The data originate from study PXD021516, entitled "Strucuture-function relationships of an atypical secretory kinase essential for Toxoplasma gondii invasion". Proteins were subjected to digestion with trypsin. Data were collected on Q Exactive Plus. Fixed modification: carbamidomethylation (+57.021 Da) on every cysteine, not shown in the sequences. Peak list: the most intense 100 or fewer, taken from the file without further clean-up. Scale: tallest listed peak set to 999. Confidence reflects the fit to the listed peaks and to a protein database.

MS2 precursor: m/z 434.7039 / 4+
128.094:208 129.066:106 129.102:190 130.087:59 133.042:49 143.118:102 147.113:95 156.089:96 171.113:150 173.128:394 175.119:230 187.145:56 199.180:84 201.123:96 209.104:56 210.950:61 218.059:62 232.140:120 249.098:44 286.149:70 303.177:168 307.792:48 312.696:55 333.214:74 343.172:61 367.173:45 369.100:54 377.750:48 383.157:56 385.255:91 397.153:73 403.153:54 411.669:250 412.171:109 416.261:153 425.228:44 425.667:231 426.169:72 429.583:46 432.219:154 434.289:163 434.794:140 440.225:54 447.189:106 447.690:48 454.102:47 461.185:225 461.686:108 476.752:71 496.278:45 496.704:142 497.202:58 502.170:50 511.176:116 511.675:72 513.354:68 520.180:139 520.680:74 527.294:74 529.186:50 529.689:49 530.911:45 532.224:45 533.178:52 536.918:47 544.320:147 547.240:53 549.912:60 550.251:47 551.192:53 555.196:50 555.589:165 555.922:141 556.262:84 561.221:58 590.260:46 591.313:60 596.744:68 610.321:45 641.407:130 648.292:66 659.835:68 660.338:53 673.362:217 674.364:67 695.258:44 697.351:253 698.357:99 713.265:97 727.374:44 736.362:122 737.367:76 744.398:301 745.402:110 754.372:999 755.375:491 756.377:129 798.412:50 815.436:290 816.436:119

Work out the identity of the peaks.
175.119 y1+ +R, 303.177 y2+ +Q, 416.261 y3+ +L, 544.320 y4+ +Q, 673.362 y5+ +E, 744.398 y6+ +A, 815.436 y7+ +A, 476.752 y8++ +H, 659.835 y12++, 440.225 y12+++, 555.589 y15+++ +GCE, 129.066 b2+ +AG, 555.196 b5+ +CEH, 713.265 b7+ +AS, 461.185 b9++ +AH, 307.792 b9+++, 496.704 b10++ +A, 532.224 b11++ +A, 596.744 b12++ +E, 286.149 y2-NH3+, 527.294 y4-NH3+, 727.374 y6-NH3+, 798.412 y7-NH3+, 695.258 b7-H2O+, 367.173 internal HASA, 133.042 imm C(cam), 461.686 b9++ M+1, 497.202 b10++ M+1, 555.922 y15+++ M+1, 556.262 y15+++ M+2, 660.338 y12++ M+1, 674.364 y5+ M+1, 745.402 y6+ M+1, 816.436 y7+ M+1

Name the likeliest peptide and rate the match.
AGCEHASAHAAEQLQR
Assignment confidence: 99%